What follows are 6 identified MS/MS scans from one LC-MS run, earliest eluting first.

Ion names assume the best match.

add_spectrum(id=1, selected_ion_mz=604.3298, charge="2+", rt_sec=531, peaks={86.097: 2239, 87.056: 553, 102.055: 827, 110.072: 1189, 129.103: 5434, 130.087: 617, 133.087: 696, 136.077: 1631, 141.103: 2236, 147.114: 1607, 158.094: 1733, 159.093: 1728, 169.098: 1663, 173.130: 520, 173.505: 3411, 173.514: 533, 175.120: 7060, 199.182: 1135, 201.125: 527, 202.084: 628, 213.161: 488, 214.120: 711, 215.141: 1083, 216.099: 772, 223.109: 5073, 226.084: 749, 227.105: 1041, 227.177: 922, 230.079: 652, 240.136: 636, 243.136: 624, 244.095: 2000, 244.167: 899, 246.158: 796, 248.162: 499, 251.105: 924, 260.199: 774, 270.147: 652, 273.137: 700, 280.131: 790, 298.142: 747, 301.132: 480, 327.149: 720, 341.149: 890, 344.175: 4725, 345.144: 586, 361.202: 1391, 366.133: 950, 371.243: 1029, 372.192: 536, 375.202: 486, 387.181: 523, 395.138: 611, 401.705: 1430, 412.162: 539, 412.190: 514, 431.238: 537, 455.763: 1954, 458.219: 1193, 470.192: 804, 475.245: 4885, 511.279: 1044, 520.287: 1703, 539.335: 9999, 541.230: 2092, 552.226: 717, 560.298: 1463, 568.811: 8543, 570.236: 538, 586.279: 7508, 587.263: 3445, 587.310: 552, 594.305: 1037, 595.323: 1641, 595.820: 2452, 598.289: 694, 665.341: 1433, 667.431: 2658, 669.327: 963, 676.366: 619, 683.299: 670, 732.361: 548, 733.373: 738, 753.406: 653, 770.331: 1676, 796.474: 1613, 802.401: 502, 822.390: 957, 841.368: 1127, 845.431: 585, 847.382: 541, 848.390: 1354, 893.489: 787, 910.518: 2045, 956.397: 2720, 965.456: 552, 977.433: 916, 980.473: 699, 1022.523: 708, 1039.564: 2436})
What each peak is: 175.12 = y_1 +R | 371.24 = y_3 +PV | 539.34 = y_5 +PA | 667.43 = y_6 +K | 796.47 = y_7 +E | 910.52 = y_8 +N | 455.76 = y_8++ | 1039.56 = y_9 +E | 520.29 = y_9++ | 568.81 = y_10++ +P | 169.10 = b_2 +AP | 298.14 = b_3 +E | 412.19 = b_4 +N | 541.23 = b_5 +E | 669.33 = b_6 +K | 158.09 = y_1-NH3 | 893.49 = y_8-NH3 | 511.28 = y_9-H2O++ | 560.30 = y_10-NH3++ | 280.13 = b_3-H2O | 141.10 = a_2 | 270.15 = a_3 | 595.32 = p-H2O++ | 595.82 = p-NH3++ | 341.15 = internal PEN | 372.19 = internal NEK | 470.19 = internal PENE | 598.29 = internal PENEK | 87.06 = immonium N | 102.06 = immonium E
Sequence: APENEKPAPVR
Match probability: 0.99
Elemental formula: C52H86N16O17
Measured neutral mass: 1206.645 Da
Residues whose order the peaks leave open: P7-A8, P9-V10

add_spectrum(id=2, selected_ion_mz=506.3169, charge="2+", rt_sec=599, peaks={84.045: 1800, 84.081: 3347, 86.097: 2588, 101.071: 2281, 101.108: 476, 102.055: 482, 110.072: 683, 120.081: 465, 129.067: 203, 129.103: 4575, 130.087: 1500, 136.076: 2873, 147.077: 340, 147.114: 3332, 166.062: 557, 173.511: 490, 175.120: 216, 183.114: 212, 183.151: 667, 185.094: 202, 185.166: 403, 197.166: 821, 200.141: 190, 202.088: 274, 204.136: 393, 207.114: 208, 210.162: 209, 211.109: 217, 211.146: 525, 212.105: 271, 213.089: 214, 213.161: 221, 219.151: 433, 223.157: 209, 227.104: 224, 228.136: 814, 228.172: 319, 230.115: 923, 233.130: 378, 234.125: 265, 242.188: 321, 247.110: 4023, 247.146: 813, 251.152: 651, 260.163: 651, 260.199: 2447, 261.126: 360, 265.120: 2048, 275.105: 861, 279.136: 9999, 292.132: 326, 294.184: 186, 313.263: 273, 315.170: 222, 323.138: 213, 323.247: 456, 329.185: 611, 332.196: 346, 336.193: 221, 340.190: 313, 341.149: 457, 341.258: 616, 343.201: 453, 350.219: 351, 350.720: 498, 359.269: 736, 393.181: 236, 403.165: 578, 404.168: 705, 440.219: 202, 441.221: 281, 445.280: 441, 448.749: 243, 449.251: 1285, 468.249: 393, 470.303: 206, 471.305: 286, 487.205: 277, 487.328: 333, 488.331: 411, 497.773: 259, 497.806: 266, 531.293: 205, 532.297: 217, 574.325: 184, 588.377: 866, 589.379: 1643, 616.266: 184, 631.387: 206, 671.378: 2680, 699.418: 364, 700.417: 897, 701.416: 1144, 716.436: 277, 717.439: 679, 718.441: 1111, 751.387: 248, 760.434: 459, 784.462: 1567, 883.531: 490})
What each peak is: 147.11 = y_1 +K | 204.14 = y_2 +G | 332.20 = y_3 +Q | 445.28 = y_4 +L | 574.33 = y_5 +E | 671.38 = y_6 +P | 336.19 = y_6++ | 784.46 = y_7 +L | 883.53 = y_8 +V | 228.17 = b_2 +KV | 341.26 = b_3 +L | 129.10 = y_1-H2O | 130.09 = y_1-NH3 | 315.17 = y_3-NH3 | 210.16 = b_2-H2O | 211.15 = b_2-NH3 | 323.25 = b_3-H2O | 101.11 = a_1 | 313.26 = a_3 | 497.81 = p-NH3++ | 340.19 = internal LPE | 468.25 = internal PELQ | 84.05 = immonium E-H2O | 84.08 = immonium K-NH3 | 86.10 = immonium L/I | 101.07 = immonium Q | 102.06 = immonium E
Sequence: KVLPELQGK
Match probability: 0.99
Elemental formula: C46H82N12O13
Measured neutral mass: 1010.619 Da
Residues whose order the peaks leave open: none

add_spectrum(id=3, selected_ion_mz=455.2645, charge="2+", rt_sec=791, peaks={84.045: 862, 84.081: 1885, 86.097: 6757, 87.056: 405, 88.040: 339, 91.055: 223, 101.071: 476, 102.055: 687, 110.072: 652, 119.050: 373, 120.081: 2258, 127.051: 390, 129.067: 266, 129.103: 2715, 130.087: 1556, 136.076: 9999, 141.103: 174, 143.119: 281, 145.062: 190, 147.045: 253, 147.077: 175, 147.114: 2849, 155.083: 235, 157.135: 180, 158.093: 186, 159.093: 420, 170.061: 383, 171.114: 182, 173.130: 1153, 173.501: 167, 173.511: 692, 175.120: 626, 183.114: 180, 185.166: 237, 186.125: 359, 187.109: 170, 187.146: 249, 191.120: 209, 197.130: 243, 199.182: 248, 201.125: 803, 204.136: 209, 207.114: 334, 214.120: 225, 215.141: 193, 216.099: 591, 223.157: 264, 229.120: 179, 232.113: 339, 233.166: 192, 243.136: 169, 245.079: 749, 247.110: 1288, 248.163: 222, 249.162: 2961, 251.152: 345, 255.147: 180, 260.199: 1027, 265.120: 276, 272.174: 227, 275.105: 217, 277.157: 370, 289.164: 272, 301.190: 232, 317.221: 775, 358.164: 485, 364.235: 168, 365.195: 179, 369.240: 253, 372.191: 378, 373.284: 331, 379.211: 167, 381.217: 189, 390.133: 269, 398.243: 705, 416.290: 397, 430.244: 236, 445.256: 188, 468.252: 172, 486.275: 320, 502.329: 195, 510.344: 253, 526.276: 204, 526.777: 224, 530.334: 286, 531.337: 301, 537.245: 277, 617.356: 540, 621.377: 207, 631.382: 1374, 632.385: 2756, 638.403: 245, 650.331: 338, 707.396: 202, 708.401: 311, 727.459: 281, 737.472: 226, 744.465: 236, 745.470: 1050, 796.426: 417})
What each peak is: 147.11 = y_1 +K | 260.20 = y_2 +I | 373.28 = y_3 +I | 510.34 = y_4 +H | 638.40 = y_5 +Q | 737.47 = y_6 +V | 369.24 = y_6++ | 537.25 = b_5 | 650.33 = b_6 +I | 129.10 = y_1-H2O | 130.09 = y_1-NH3 | 621.38 = y_5-NH3 | 145.06 = a_2 | 364.24 = internal HII | 365.20 = internal VQH | 379.21 = internal QHI | 84.05 = immonium Q-NH3 | 84.08 = immonium K-NH3 | 86.10 = immonium L/I | 88.04 = immonium D | 101.07 = immonium Q | 110.07 = immonium H
Sequence: GDVQHIIK
Match probability: 0.90
Elemental formula: C40H68N12O12
Measured neutral mass: 908.514 Da
Residues whose order the peaks leave open: G1-D2

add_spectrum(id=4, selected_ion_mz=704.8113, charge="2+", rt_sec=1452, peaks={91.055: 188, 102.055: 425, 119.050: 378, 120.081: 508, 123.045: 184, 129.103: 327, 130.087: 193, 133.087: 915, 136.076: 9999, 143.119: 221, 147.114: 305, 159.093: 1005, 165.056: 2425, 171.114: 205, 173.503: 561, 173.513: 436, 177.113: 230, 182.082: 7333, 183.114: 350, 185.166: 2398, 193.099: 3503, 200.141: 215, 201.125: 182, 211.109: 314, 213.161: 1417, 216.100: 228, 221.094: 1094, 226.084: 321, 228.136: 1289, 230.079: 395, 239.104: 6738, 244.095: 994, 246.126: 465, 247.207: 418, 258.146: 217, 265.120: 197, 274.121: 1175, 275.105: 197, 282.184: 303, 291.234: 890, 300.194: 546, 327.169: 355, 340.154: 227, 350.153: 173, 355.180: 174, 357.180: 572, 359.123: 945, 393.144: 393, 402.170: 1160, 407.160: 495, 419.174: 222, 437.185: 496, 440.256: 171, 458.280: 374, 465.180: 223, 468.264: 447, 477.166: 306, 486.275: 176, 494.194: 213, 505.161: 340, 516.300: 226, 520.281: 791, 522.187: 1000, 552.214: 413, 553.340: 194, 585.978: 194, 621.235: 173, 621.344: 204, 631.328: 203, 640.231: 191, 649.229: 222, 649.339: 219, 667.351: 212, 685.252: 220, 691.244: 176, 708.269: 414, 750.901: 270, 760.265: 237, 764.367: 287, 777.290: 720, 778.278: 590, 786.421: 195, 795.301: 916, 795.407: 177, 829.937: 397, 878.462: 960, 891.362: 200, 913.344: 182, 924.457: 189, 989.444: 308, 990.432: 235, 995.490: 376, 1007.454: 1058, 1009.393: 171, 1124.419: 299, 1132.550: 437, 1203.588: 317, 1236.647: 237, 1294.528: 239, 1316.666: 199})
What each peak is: 182.08 = y_1 +Y | 239.10 = y_2 +G | 402.17 = y_3 +Y | 213.16 = b_2 +LV | 300.19 = b_3 +S | 486.28 = b_4 +W | 649.34 = b_5 +Y | 764.37 = b_6 +D | 1007.45 = b_8 +NE | 221.09 = y_2-H2O | 282.18 = b_3-H2O | 468.26 = b_4-H2O | 631.33 = b_5-H2O | 989.44 = b_8-H2O | 990.43 = b_8-NH3 | 185.17 = a_2 | 458.28 = a_4 | 621.34 = a_5 | 216.10 = internal NE-CO | 226.08 = internal NE-H2O | 230.08 = internal DN | 244.10 = internal NE | 246.13 = internal SW-CO | 274.12 = internal SW | 350.15 = internal WY | 359.12 = internal DNE | 393.14 = internal YDN | 407.16 = internal NEY | 419.17 = internal SWY-H2O | 437.19 = internal SWY | 465.18 = internal WYD | 522.19 = internal YDNE | 552.21 = internal SWYD | 102.06 = immonium E | 136.08 = immonium Y | 159.09 = immonium W
Sequence: LVSWYDNEYGY
Match probability: 0.99
Elemental formula: C67H85N13O21
Measured neutral mass: 1407.608 Da
Residues whose order the peaks leave open: L1-V2, N7-E8

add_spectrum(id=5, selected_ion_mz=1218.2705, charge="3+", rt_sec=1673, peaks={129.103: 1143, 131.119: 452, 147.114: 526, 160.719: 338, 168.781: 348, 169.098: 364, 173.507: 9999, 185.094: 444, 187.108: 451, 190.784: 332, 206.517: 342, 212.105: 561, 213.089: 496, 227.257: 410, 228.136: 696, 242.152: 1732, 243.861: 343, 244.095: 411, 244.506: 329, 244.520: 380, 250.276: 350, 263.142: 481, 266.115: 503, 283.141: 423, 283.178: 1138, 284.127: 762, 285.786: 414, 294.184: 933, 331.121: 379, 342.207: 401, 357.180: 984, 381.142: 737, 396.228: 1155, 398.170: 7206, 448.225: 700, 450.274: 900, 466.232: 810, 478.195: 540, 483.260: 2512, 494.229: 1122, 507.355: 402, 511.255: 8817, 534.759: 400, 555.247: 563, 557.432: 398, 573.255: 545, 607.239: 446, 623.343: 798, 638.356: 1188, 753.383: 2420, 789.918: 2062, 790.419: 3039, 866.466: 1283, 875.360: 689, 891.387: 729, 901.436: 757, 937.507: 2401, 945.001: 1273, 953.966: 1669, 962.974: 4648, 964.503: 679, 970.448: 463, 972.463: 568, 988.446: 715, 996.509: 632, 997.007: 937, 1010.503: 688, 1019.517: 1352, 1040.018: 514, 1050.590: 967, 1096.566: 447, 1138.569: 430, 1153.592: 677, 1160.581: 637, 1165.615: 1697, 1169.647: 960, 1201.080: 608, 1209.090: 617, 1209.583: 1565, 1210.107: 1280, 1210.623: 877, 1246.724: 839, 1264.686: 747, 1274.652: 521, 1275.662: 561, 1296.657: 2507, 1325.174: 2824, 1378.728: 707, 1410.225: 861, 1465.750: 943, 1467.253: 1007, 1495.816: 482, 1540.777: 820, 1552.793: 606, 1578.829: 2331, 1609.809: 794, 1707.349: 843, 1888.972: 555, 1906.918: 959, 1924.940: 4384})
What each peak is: 147.11 = y_1 +K | 623.34 = y_5 | 901.44 = y_7 +YD | 972.46 = y_8 +A | 1296.66 = y_11 +PQV | 1578.83 = y_14 +PGK | 789.92 = y_14++ | 1888.97 = y_17 +PNV | 945.00 = y_17++ | 996.51 = y_18++ +C | 1040.02 = y_19++ +S | 1096.57 = y_20++ +L | 1153.59 = y_21++ +N | 1274.65 = y_23++ +EL | 1325.17 = y_24++ +T | 1410.23 = y_26++ +GI | 1467.25 = y_27++ +N | 1540.78 = y_28++ +F | 242.15 = b_2 +IQ | 357.18 = b_3 +D | 573.26 = b_5 +SE | 891.39 = b_8 +FNG | 129.10 = y_1-H2O | 555.25 = b_5-H2O | 283.18 = internal PGK | 396.23 = internal PQVA | 478.20 = internal SEFN | 790.42 = y_14++ isotope | 997.01 = y_18++ isotope
Sequence: IQDSEFNGITELNLSCPNVPGKPQVAYDFDLTK
Match probability: 0.99
Elemental formula: C162H250N40O54S
Measured neutral mass: 3651.790 Da
Residues whose order the peaks leave open: I1-Q2, S4-E5, E11-L12, P17-V19, P20-K22, P23-V25, Y27-D28, F29-T32

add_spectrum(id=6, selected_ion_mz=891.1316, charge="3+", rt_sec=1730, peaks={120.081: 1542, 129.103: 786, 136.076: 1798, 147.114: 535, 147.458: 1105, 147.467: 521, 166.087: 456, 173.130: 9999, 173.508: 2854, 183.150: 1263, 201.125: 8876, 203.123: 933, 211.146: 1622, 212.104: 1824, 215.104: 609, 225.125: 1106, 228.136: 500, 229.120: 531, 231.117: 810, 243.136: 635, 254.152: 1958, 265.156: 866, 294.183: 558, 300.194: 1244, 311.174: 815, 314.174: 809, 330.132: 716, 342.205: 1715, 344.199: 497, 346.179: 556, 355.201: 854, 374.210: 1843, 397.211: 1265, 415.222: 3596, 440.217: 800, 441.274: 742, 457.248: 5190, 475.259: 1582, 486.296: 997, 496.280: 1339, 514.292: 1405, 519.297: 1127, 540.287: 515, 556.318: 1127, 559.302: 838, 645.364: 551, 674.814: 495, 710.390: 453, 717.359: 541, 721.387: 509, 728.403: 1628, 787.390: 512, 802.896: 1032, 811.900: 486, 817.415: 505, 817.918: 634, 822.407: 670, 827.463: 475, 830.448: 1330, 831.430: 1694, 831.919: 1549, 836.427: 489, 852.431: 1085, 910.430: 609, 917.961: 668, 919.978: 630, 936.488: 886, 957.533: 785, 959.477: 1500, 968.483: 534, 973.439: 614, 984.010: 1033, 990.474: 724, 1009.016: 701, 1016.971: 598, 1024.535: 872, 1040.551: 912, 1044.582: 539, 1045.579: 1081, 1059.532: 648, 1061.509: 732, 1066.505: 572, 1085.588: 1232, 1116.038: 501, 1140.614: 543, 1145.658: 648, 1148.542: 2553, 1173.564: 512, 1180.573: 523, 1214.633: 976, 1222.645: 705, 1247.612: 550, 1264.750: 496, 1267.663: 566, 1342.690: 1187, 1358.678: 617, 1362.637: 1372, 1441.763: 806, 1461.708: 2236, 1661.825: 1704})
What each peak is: 166.09 = y_1 +F | 265.16 = y_2 +V | 201.13 = b_2 +TV | 300.19 = b_3 +V | 415.22 = b_4 +D | 514.29 = b_5 +V | 787.39 = b_8 +SAD | 1661.83 = b_16 | 936.49 = b_18++ +PI | 397.21 = b_4-H2O | 496.28 = b_5-H2O | 822.41 = b_16-H2O++ | 1009.02 = b_19-H2O++ | 1059.53 = b_20-H2O++ | 173.13 = a_2 | 486.30 = a_5 | 314.17 = internal VVD | 374.21 = internal PIY | 475.26 = internal PIYT | 559.30 = internal PHNPI | 645.36 = internal PIYTVA | 120.08 = immonium F | 136.08 = immonium Y
Sequence: TVVDVSADTTNPHNPIPIYTVATVF
Match probability: 0.90
Elemental formula: C121H187N29O39
Measured neutral mass: 2670.373 Da
Residues whose order the peaks leave open: T1-V2, S6-D8, T9-I16, P17-I18, Y19-T23

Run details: The sample originates from Saccharomyces cerevisiae. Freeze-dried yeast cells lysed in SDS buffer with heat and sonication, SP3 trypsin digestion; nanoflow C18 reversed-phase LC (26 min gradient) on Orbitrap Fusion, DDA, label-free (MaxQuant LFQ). Recorded for this sample: method: nano C18 LC, Orbitrap Fusion DDA, label-free. The peptides result from digestion with trypsin. Method used for fragmentation: HCD.